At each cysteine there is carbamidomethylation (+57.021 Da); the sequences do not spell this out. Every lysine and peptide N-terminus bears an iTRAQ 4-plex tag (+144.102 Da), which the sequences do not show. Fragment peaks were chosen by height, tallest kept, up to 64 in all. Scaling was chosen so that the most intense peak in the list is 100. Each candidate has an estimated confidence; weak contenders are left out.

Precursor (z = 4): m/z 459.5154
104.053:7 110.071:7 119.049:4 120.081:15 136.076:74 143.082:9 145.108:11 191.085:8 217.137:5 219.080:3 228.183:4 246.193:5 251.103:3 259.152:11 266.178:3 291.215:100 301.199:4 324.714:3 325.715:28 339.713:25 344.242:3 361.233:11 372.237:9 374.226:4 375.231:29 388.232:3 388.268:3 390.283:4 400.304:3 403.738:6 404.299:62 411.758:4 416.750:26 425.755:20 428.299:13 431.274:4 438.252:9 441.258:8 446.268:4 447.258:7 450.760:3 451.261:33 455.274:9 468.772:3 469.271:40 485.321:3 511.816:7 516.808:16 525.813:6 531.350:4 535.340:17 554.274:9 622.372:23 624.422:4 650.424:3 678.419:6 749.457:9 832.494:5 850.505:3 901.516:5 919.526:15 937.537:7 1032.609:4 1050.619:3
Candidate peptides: {"KNFATSLYSMIK": 0.99}
Chemical formula: C76[13C]9H139N18[15N]3O21S | Monoisotopic mass: 1834.0388 Da | Error: -3.4 ppm | Matched intensity: 68% | Cleavages seen: 10 of 11 | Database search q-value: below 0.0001 | Source protein: Annexin A5 (Anxa5, P48036) | Organism: Mus musculus | Precursor neutral mass: 1834.032 Da
Identified fragments:
104.053 7 imm M
110.071 7 n/a
119.049 4 n/a
120.081 15 imm F
136.076 74 imm Y
143.082 9 n/a
145.108 11 whole tag
191.085 8 int(SM-CO)
217.137 5 n/a
219.080 3 int(SM)
228.183 4 n/a
246.193 5 n/a
251.103 3 int(YS)
259.152 11 n/a
266.178 3 b2++
291.215 100 y1
301.199 4 n/a
324.714 3 n/a
325.715 28 n/a
339.713 25 b3++
344.242 3 n/a
361.233 11 n/a
372.237 9 n/a
374.226 4 n/a
375.231 29 b4++
388.232 3 n/a
388.268 3 n/a
390.283 4 n/a
400.304 3 n/a
403.738 6 n/a
404.299 62 y2
411.758 4 n/a
416.750 26 b5-H2O++
425.755 20 b5++
428.299 13 n/a
431.274 4 n/a
438.252 9 n/a
441.258 8 n/a
446.268 4 n/a
447.258 7 n/a
450.760 3 n/a
451.261 33 n/a
455.274 9 n/a
468.772 3 n/a
469.271 40 b6++
485.321 3 n/a
511.816 7 n/a
516.808 16 b7-H2O++
525.813 6 b7++
531.350 4 b2
535.340 17 y3
554.274 9 n/a
622.372 23 y4
624.422 4 n/a
650.424 3 a3
678.419 6 b3
749.457 9 b4
832.494 5 b5-H2O
850.505 3 b5
901.516 5 n/a
919.526 15 b6-H2O
937.537 7 b6
1032.609 4 b7-H2O
1050.619 3 b7

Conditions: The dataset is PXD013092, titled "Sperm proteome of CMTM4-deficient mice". Taxonomy: Mus musculus. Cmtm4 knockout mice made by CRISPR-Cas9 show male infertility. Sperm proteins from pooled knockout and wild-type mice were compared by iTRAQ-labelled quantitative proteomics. Experimental condition: material: sperm; itraq mix: Cmtm4 knockout and wild type. Digestion protease: trypsin. Which instrument? Q Exactive.